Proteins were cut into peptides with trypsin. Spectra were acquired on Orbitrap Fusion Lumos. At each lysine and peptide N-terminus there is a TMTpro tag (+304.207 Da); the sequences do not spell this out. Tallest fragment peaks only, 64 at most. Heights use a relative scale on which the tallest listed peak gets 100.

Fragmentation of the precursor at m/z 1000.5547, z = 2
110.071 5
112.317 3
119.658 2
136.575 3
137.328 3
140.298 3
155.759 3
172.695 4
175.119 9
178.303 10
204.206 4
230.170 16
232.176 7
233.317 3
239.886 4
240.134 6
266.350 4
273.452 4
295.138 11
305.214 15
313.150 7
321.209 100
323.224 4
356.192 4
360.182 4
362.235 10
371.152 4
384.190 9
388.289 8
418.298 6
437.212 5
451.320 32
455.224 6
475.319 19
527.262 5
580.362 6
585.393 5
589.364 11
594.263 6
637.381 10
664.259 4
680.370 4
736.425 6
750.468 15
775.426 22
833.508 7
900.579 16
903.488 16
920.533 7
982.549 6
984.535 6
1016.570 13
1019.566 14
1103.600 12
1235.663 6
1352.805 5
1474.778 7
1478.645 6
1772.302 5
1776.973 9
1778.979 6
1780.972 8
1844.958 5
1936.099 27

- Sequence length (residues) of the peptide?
  13 residues in total.

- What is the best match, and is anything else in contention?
  GLNADQLSM(+15.99)LGEK, probability 0.99

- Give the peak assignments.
  451.320	y1
580.362	y2
637.381	y3
750.468	y4
984.535	y6
362.235	b1
475.319	b2
589.364	b3
775.426	b5
903.488	b6
1016.570	b7
1103.600	b8
833.508	y5-CH4SO
920.533	y6-CH4SO
305.214	cleaved tag

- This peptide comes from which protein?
  Signal transducer and activator of transcription 1 (Stat1, P42225), residues 513 to 525.

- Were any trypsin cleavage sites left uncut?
  Count: 0.